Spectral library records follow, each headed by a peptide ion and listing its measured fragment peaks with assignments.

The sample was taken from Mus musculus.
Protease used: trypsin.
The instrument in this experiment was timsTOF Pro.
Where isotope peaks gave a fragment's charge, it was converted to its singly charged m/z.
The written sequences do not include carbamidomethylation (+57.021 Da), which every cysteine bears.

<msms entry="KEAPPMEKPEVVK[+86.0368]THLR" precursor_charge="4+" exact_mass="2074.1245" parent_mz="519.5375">
<mass>425.261 426.238 427.229 526.309 569.282 574.323 582.839 654.320 711.408 740.439 761.427 778.395 783.372 804.391 826.461 911.464 938.570 1036.542 1038.411 1039.522 1040.188 1067.625 1164.662 1292.768 1336.699 1352.725 1649.912 1728.930 1746.957 1818.994 1929.015 1948.040 2058.108 2075.129</mass>
<relInt>25 17 14 57 12 15 82 32 15 43 10 29 69 11 26 16 25 24 13 37 11 18 32 12 27 22 35 19 192 35 22 34 235 999</relInt>
<label>"y3" "b4" "" "y4" "b10(2+)" "y9-NH3(2+)" "y9(2+)" "b6" "y11(2+)" "y5" "" "" "b7" "" "" "b8" "y7" "" "" "" "" "y8" "y9" "y10" "" "" "y13" "y14-H2O" "y14" "" "y16-H2O" "" "" "parent"</label>
</msms>
Probability correct: 90%